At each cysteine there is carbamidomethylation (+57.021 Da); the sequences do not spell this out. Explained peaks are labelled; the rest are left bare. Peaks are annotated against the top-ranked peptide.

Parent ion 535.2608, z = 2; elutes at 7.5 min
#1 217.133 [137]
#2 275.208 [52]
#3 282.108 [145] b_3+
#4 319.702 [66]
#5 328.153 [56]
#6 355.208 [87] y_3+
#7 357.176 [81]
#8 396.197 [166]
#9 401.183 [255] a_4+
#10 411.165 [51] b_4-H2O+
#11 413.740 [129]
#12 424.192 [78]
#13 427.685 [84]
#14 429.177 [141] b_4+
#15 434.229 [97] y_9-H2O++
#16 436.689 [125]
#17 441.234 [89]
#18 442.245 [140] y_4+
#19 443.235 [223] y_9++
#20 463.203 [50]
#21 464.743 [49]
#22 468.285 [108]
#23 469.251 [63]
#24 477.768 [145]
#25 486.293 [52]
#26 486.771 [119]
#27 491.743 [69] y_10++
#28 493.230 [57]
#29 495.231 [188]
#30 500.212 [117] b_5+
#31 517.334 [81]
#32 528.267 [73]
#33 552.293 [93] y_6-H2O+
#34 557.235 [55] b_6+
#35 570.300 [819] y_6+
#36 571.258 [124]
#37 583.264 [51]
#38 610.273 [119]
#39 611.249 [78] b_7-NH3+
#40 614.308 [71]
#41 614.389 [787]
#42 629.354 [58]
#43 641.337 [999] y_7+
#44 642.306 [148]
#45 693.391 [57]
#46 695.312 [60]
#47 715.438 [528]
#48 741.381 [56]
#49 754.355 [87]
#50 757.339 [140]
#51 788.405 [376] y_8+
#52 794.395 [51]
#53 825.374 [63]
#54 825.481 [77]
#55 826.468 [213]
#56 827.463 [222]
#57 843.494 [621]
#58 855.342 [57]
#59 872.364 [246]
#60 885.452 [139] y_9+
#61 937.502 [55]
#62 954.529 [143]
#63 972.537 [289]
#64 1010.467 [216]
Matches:
1. SN[Ammonia-loss]PFAGASHAK (75%)
2. another sequence or form (25%)
Neutral mass: 1068.507 Da

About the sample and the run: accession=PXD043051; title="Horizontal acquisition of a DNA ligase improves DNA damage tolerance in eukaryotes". The sample derives from Adineta vaga. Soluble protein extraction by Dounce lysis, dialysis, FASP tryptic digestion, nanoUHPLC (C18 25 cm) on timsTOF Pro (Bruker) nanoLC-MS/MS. Sample conditions: material: whole animal soluble protein extract. The proteins had been digested by trypsin. Acquisition instrument: timsTOF Pro.